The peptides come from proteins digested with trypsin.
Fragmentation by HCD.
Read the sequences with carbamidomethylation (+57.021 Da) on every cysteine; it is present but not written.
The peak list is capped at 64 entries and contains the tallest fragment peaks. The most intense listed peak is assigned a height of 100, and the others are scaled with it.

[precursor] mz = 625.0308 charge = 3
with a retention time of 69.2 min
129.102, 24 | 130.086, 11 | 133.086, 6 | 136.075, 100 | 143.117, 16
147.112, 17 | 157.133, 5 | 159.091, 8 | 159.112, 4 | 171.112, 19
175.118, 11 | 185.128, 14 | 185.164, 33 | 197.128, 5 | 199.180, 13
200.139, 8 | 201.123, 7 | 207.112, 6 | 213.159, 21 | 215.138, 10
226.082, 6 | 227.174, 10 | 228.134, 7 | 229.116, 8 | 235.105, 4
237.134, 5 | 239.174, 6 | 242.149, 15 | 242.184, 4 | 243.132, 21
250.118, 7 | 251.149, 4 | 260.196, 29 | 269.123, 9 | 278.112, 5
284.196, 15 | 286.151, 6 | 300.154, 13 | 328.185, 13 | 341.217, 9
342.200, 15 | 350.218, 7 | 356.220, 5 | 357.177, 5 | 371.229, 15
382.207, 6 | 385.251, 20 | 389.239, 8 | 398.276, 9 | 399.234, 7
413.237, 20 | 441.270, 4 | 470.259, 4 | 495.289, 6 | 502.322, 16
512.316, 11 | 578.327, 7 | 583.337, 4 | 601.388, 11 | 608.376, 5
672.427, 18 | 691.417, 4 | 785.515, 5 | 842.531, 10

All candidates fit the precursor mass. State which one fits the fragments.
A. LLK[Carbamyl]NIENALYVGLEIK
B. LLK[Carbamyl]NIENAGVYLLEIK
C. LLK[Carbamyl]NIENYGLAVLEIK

Best fit: C

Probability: 90%
Interpreted peaks: y1 147.112; y2 260.196; y3 389.239; y4 502.322; y5 601.388; y6 672.427; y7 785.515; y8 842.531; b2 227.174; b3 398.276; b4 512.316; y1-18 129.102; y1-17 130.086; y2-18 242.184; y3-18 371.229; b4-17 495.289; b5-17 608.376; a2 199.180; int. GLA 242.149; int. LAV 284.196; int. GLAV 341.217; int. VLE 342.200; int. LEI 356.220; int. NIE 357.177; int. LK[Carbamyl]N 399.234; int. AVLE 413.237; immonium Y 136.075